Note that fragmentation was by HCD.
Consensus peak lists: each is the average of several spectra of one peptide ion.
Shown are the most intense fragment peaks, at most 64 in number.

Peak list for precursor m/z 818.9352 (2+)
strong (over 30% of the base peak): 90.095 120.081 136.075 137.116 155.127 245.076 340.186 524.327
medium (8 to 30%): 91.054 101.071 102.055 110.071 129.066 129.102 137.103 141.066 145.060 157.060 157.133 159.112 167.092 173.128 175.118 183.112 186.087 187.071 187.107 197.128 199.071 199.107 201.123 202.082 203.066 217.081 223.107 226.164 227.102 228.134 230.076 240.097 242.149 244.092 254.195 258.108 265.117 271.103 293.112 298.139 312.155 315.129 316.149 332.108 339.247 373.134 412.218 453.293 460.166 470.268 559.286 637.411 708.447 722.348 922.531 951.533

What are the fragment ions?
y1+ +K[Label:13C(6)15N(2)] 155.127
y2+ +A 226.164
y3+ +I 339.247
y4+ +N 453.293
y5+ +A 524.327
y6+ +I 637.411
y7+ +A 708.447
y9+ +DQ 951.533
b2+ +IS 201.123
b3+ +D 316.149
y1-H2O+ 137.116
b2-H2O+ 183.112
b3-H2O+ 298.139
a2+ 173.128
imm(Q) 101.071
imm(E) 102.055

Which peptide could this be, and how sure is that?
ISDEQLDQAIANIAK[Label:13C(6)15N(2)]
Chance of being right: 0.99
Alternatives: none in contention

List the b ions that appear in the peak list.
b2 and b3.

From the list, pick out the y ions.
y1, y2, y3, y4, y5, y6, y7 and y9.

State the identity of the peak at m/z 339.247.
The peak at m/z 339.247 comes from y3+, that is, the last 3 residues (IAK), charge 1+.

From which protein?
Chaperone SurA (surA, P0ABZ6), residues 91 to 105.